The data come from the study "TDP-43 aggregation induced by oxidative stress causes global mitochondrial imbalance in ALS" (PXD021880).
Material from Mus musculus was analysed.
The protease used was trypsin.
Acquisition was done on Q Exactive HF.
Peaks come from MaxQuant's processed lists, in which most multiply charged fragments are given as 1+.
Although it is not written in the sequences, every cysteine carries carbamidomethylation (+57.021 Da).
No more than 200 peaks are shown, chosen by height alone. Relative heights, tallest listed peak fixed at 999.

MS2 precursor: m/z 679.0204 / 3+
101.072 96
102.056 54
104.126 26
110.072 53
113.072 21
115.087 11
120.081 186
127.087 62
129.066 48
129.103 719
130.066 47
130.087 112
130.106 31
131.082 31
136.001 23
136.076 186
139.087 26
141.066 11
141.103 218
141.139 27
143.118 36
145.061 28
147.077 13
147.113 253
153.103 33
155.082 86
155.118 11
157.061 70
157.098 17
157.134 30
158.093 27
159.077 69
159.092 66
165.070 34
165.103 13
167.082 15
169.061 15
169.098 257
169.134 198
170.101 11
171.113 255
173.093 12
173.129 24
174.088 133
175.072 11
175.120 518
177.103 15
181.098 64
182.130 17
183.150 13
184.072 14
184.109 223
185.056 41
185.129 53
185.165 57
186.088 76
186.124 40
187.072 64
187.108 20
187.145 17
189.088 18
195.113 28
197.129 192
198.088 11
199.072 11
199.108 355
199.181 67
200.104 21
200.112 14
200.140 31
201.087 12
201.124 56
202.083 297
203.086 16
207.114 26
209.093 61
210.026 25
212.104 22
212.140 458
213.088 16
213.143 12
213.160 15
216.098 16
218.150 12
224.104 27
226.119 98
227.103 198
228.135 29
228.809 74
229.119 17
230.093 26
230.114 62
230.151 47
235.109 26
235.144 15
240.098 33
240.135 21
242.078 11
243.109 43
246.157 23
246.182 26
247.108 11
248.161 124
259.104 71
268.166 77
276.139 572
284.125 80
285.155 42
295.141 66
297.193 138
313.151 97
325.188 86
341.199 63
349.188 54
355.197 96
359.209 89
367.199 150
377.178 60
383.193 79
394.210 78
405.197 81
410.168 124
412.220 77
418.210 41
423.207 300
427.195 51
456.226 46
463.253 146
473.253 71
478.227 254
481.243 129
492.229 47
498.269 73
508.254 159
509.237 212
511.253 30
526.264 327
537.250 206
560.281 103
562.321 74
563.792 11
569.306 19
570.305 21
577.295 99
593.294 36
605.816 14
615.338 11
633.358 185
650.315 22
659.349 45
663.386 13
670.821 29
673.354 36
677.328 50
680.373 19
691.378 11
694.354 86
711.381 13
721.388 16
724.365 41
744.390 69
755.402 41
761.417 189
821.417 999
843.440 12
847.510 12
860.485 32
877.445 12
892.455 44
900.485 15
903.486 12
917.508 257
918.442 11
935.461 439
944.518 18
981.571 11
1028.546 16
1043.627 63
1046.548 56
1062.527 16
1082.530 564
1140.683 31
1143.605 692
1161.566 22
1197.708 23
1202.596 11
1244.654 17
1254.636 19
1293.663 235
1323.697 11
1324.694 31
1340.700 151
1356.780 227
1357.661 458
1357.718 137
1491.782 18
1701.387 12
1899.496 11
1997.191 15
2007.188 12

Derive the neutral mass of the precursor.
2034.039 Da, which is the difference m/z − 1.00728 multiplied by 3.

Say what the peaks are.
  147.113 y1+ +K
  248.161 y2+ +T
  463.253 y4+ +NT
  562.321 y5+ +V
  633.358 y6+ +A
  761.417 y7+ +Q
  860.485 y8+ +V
  917.508 y9+ +G
  1046.548 y10+ +E
  1143.605 y11+ +P
  1244.654 y12+ +T
  755.402 y15++ +PAP
  202.083 b2+ +NS
  259.104 b3+ +G
  427.195 b5+ +PA
  526.264 b6+ +V
  694.354 b8+ +PA
  892.455 b10+ +PT
  129.103 y1-H2O+
  130.087 y1-NH3+
  230.151 y2-H2O+
  744.390 y7-NH3+
  900.485 y9-NH3+
  1028.546 y10-H2O+
  563.792 y11-NH3++
  1323.697 y13-H2O+
  1491.782 y15-H2O+
  184.072 b2-H2O+
  185.056 b2-NH3+
  242.078 b3-NH3+
  410.168 b5-NH3+
  508.254 b6-H2O+
  509.237 b6-NH3+
  677.328 b8-NH3+
  174.088 a2+
  498.269 a6+
  226.119 internal GPA
  268.166 internal PAV
  284.125 internal PEG
  285.155 internal GVQ
  313.151 internal SGPA
  325.188 internal GPAV
  367.199 internal PAPT
  383.193 internal PEGV
  511.253 internal PEGVQ
  593.294 internal PAPTPE
  101.072 Q immonium
  102.056 E immonium
  130.106 y1-H2O+ isotope
  203.086 b2+ isotope

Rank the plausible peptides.
NSGPAVPAPTPEGVQAVNTTK (prob. 0.99)

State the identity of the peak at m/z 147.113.
The ion at m/z 147.113 is y1+, corresponding to the last residue (K), charge 1+.

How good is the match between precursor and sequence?
The deviation from the calculated m/z of 679.0200 is +0.6 ppm.